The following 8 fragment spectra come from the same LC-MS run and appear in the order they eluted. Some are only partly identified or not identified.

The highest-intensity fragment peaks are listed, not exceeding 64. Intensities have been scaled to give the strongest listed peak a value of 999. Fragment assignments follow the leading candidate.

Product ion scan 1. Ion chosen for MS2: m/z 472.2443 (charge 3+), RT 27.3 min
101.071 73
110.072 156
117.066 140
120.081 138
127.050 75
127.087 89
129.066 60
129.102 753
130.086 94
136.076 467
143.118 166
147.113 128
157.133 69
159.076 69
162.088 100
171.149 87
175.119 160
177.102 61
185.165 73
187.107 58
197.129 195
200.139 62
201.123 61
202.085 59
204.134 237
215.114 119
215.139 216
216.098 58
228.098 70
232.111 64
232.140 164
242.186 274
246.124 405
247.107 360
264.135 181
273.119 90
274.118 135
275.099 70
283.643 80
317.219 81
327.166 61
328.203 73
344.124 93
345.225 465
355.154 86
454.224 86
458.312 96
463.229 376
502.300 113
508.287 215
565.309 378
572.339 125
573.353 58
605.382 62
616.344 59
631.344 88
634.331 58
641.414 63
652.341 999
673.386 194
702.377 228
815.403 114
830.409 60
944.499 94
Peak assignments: 110.072 is immonium H; 120.081 is immonium F; 175.119 is y1; 345.225 is y3; 355.154 is b5(2+); 458.312 is y4; 605.382 is y5
Potential peptides:
1. NREH[Carbamidomethyl]DTFLAVR: 15%
2. NREHD[Carbamidomethyl]TFLAVR: 10%
3. NRE[Carbamidomethyl]HDTFLAVR: 10%
The doubt is over which residue is modified.

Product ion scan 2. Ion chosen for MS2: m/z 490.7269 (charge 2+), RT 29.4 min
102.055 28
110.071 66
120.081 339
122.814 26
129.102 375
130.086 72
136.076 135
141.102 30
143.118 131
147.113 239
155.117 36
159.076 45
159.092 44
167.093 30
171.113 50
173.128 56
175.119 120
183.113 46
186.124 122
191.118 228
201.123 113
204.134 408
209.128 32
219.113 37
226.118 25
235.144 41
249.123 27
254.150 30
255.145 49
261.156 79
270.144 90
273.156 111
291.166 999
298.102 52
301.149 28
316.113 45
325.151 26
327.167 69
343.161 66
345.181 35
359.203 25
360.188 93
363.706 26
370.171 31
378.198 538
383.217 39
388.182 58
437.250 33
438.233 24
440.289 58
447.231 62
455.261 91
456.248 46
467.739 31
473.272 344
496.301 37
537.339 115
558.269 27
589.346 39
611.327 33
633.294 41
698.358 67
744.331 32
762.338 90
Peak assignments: 102.055 is immonium E; 120.081 is immonium F; 129.102 is y1-H2O; 130.086 is y1-NH3; 147.113 is y1; 159.092 is immonium W; 191.118 is a2; 219.113 is b2; 261.156 is y2; 447.231 is y3; 633.294 is y4; 744.331 is y5-H2O; 762.338 is y5
Potential peptides:
1. AFEE[Carbamidomethyl]WNK: 60%
2. AFE[Carbamidomethyl]EWNK: 15%
The doubt is over which residue is modified.

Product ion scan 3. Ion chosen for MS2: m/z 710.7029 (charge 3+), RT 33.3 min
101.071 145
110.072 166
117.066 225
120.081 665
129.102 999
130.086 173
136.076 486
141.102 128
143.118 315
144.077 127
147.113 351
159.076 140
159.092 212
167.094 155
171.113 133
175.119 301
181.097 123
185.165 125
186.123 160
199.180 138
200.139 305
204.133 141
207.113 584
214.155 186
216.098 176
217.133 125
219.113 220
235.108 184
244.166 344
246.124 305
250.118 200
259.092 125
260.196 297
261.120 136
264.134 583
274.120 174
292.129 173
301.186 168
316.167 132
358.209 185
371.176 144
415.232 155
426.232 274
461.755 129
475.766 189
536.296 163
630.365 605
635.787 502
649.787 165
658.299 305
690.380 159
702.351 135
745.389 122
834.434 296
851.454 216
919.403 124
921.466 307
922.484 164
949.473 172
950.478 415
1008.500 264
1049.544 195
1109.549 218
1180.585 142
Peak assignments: 110.072 is immonium H; 120.081 is immonium F; 129.102 is y1-H2O; 130.086 is y1-NH3; 147.113 is y1; 219.113 is b3(2+); 260.196 is y2; 316.167 is internal-PFA; 415.232 is internal-VPFA; 426.232 is b7(2+); 475.766 is b8(2+); 536.296 is b4; 690.380 is y6; 834.434 is y8; 851.454 is b7; 921.466 is y9; 1008.500 is y10; 1109.549 is y11; 1180.585 is y12
Potential peptides:
1. KH[Carbamidomethyl]NVPFAVATSSGSGPFELK: 45%
2. [Carbamidomethyl]-KHNVPFAVATSSGSGPFELK: 15%
3. K[Carbamidomethyl]HNVPFAVATSSGSGPFELK: 15%
The doubt is over which residue is modified.

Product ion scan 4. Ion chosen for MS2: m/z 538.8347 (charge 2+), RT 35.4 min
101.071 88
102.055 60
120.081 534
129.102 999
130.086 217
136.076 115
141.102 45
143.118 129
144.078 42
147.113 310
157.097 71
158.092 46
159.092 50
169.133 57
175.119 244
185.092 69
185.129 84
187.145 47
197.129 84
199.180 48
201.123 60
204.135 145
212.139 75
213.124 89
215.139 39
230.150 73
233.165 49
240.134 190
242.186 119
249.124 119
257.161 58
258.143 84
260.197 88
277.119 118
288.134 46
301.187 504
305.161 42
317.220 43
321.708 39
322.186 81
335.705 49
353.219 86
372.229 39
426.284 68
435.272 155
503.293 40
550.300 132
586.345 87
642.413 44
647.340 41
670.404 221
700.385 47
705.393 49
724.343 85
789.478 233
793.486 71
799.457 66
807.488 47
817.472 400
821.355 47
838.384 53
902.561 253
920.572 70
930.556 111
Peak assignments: 120.081 is immonium F; 129.102 is a1; 130.086 is y1-NH3; 147.113 is y1; 157.097 is b1; 242.186 is a2; 260.197 is y2; 335.705 is b5(2+); 426.284 is b3; 642.413 is a5; 670.404 is b5; 789.478 is a6; 799.457 is b6-H2O; 807.488 is y6; 817.472 is b6; 902.561 is a7; 920.572 is y7; 930.556 is b7
Potential peptides:
1. [Carbamidomethyl]-VIRPFFLK: 85%
Calculated monoisotopic mass: 1075.6542 Da
Share of listed intensity explained: 49%

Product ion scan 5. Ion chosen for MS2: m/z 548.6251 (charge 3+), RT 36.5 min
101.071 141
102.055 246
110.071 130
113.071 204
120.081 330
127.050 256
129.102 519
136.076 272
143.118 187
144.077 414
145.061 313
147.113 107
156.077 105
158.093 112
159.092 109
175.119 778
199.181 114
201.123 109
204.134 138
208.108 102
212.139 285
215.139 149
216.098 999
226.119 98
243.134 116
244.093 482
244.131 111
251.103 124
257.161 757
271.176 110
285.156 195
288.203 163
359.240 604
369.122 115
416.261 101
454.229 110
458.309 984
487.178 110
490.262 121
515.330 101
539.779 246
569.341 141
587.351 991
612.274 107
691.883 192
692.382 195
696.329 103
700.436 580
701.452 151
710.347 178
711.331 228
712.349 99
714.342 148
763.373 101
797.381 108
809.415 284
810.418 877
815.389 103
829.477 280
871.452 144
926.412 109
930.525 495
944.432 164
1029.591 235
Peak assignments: 101.071 is immonium Q; 102.055 is immonium E; 145.061 is a1; 158.093 is y1-NH3; 175.119 is y1; 201.123 is internal-VT; 215.139 is internal-EL-CO; 216.098 is a2; 243.134 is internal-EL; 244.093 is b2; 244.131 is internal-DK; 271.176 is y2-NH3; 288.203 is y2; 359.240 is y3; 458.309 is y4; 487.178 is b4; 569.341 is y5-H2O; 587.351 is y5; 691.883 is y12-H2O(2+); 692.382 is y12-NH3(2+); 696.329 is b6-H2O; 700.436 is y6; 714.342 is b6; 797.381 is b7-H2O; 815.389 is b7; 829.477 is y7; 930.525 is y8; 944.432 is b8; 1029.591 is y9
Potential peptides:
1. [Carbamidomethyl]-DAQDKVTELEVALR: 40%
2. D[Carbamidomethyl]AQDKVTELEVALR: 30%
The doubt is over which residue is modified.

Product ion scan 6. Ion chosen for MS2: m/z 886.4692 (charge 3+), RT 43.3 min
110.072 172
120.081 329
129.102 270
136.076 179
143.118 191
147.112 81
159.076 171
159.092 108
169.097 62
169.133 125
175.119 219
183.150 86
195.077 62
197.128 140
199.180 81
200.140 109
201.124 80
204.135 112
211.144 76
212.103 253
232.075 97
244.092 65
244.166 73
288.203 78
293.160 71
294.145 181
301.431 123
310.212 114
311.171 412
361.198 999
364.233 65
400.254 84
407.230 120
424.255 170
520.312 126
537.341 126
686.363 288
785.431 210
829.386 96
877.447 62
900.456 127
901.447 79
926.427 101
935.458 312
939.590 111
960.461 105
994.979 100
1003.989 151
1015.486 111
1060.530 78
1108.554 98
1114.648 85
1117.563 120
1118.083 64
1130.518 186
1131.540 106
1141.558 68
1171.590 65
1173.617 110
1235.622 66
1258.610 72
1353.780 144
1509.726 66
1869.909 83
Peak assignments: 110.072 is immonium H; 159.092 is immonium W; 169.133 is internal-PV-CO; 175.119 is y1; 183.150 is internal-PL-CO; 195.077 is b2-NH3; 197.128 is internal-PV; 211.144 is internal-PL; 212.103 is b2; 293.160 is b3-H2O; 294.145 is b3-NH3; 310.212 is internal-PVL; 311.171 is b3; 361.198 is y2; 364.233 is internal-LLH; 407.230 is b4-NH3; 424.255 is b4; 520.312 is b5-NH3; 537.341 is b5; 686.363 is y5; 785.431 is y6; 900.456 is y7; 935.458 is y16(2+); 994.979 is y17-H2O(2+); 1003.989 is y17(2+); 1015.486 is y8; 1060.530 is y18(2+); 1108.554 is y19-NH3(2+); 1130.518 is y9; 1173.617 is y20(2+); 1258.610 is y10; 1869.909 is y16
Potential peptides:
1. NPVLLLHPLGGWTKDDDVPLDWR isolated at M+1: 99%
Calculated monoisotopic mass: 2655.3809 Da
Share of listed intensity explained: 61%

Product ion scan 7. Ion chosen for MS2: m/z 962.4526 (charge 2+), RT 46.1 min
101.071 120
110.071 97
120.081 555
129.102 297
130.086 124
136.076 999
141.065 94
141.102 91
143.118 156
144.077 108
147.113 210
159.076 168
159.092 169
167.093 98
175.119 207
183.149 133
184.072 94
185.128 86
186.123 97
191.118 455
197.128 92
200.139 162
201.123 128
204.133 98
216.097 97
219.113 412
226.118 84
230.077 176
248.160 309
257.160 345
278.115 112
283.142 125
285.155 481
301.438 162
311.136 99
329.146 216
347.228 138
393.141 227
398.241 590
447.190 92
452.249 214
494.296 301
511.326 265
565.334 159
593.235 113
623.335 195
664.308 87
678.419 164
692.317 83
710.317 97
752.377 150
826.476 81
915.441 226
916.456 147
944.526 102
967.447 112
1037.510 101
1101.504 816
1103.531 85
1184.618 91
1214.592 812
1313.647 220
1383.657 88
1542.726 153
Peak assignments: 120.081 is immonium F; 129.102 is y1-H2O; 130.086 is y1-NH3; 136.076 is immonium Y; 147.113 is y1; 191.118 is a2; 201.123 is internal-VT; 219.113 is b2; 230.077 is internal-N[Deamidated]N; 248.160 is y2; 283.142 is internal-FY-CO; 311.136 is internal-FY; 329.146 is internal-N[Deamidated]NV; 347.228 is y3; 393.141 is internal-YN[Deamidated]N; 494.296 is y4; 593.235 is b5-H2O; 623.335 is y5; 710.317 is b6; 752.377 is y6; 915.441 is y7; 1101.504 is y9; 1214.592 is y10; 1313.647 is y11; 1542.726 is y13
Potential peptides:
1. AFYN[Deamidated]NVLGEYEEFVTK: 65%
2. AFYNN[Deamidated]VLGEYEEFVTK: 30%
The doubt is over which residue is modified.

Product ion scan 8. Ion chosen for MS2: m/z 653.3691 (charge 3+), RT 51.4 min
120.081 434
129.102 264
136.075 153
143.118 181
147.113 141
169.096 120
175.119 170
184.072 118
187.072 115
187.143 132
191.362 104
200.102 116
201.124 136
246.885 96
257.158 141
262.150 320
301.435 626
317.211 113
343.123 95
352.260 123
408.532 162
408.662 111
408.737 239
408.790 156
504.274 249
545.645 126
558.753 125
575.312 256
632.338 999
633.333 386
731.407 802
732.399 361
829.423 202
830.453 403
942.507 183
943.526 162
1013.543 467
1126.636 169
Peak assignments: 136.075 is immonium Y; 175.119 is y1; 262.150 is y2; 504.274 is y4; 575.312 is y5; 632.338 is y6; 731.407 is y7; 829.423 is b7; 942.507 is b8; 1013.543 is b9; 1126.636 is b10
Potential peptides:
1. VPVPC[Carbamidomethyl]YLIALVVGALESR isolated at M+2: 99%
Calculated monoisotopic mass: 1955.0914 Da
Share of listed intensity explained: 43%

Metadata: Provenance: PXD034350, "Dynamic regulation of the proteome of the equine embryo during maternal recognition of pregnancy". Sample organism: Equus caballus. Experimental condition: material: embryo (conceptus). The sample was digested using trypsin. Instrument: Q Exactive HF, HCD.